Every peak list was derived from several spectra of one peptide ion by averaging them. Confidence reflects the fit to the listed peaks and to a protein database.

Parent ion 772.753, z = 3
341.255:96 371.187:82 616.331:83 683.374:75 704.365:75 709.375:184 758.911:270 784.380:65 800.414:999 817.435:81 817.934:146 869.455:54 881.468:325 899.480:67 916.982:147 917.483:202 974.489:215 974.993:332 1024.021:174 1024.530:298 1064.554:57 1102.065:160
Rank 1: IGVVDAQWIVHQAVPSLGNQGK (prob. 0.90)
Calculated mass: 2315.2386 Da; Intensity explained: 94%; Backbone bonds with an ion: 10 of 21
What each peak is:
internal GVVD	371.187
y6	616.331
b7	683.374
b13++	709.375
b14++	758.911
y8	800.414
y15++	817.435
y15++ isotope	817.934
b8	869.455
y16++	881.468
y9	899.480
y17++	916.982
y17++ isotope	917.483
y18++	974.489
y18++ isotope	974.993
y19++	1024.021
y19++ isotope	1024.530
b10-NH3	1064.554
y21++	1102.065

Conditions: Biological source: Zea mays. Peptide fragmentation: CID.